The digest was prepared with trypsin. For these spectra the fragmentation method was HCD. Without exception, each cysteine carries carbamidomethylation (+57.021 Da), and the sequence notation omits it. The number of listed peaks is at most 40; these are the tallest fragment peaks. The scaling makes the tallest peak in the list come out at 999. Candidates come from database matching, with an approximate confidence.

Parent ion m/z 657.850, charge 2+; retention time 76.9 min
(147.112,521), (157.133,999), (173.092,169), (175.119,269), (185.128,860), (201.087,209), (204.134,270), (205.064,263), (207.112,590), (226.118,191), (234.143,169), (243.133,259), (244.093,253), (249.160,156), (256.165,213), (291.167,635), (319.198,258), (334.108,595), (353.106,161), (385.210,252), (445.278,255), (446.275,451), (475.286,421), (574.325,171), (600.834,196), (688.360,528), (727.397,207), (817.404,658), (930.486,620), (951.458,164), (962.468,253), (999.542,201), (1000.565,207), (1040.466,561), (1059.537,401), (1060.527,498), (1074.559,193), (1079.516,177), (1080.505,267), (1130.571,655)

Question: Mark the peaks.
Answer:
y_1 +K: 147.112
y_4 +GQI: 445.278
y_5 +E: 574.325
y_6 +N: 688.360
y_7 +E: 817.404
y_8 +L: 930.486
y_9 +E: 1059.537
y_10 +A: 1130.571
b_2 +AL: 185.128
b_3 +A: 256.165
b_4 +E: 385.210
a_2: 157.133
int(AE-CO): 173.092
int(AE): 201.087
int(EL): 243.133
int(EN): 244.093

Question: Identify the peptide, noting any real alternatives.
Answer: ALAELENEGQIK (99%)